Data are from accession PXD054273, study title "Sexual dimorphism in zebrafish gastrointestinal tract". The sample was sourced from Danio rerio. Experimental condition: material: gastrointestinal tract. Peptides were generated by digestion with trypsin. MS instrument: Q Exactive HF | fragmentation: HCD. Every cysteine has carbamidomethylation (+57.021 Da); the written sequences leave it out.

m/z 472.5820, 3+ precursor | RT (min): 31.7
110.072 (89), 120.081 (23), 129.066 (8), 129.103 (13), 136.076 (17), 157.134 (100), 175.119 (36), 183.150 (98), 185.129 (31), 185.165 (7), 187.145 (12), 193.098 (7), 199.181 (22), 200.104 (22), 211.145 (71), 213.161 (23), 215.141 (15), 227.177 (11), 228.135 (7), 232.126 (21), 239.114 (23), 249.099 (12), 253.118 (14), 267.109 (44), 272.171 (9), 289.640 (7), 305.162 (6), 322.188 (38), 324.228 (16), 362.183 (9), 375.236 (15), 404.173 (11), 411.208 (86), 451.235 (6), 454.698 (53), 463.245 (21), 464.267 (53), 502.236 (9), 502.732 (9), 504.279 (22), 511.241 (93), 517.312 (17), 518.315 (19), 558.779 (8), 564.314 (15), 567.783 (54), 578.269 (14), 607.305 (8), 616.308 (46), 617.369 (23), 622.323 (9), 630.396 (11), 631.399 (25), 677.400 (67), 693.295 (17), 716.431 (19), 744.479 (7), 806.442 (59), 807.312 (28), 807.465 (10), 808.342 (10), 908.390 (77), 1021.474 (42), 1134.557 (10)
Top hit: ALPLLTNDDCKR - high, 99%
Modifications: only the fixed ones
Theoretical neutral mass: 1414.7238 Da
Share of listed intensity explained: 43%
Backbone bonds with an ion: 9 of 11
Source protein: chymotrypsin (ctrb.1, Q7SX97)
Position in protein: 177-188
Organism: Danio rerio
Neutral mass: 1414.724 Da
Termini: one end was not made by the enzyme
Residues the ladder does not order: A1-L2, C10-K11
Peak identities: 175.119 -> y1; 463.245 -> y3; 232.126 -> y3++; 578.269 -> y4; 289.640 -> y4++; 693.295 -> y5; 404.173 -> y6++; 908.390 -> y7; 454.698 -> y7++; 1021.474 -> y8; 511.241 -> y8++; 1134.557 -> y9; 567.783 -> y9++; 616.308 -> y10++; 411.208 -> y10+++; 185.129 -> b2; 502.236 -> y8-H2O++; 502.732 -> y8-NH3++; 558.779 -> y9-H2O++; 607.305 -> y10-H2O++; 157.134 -> a2; 324.228 -> internal-LPL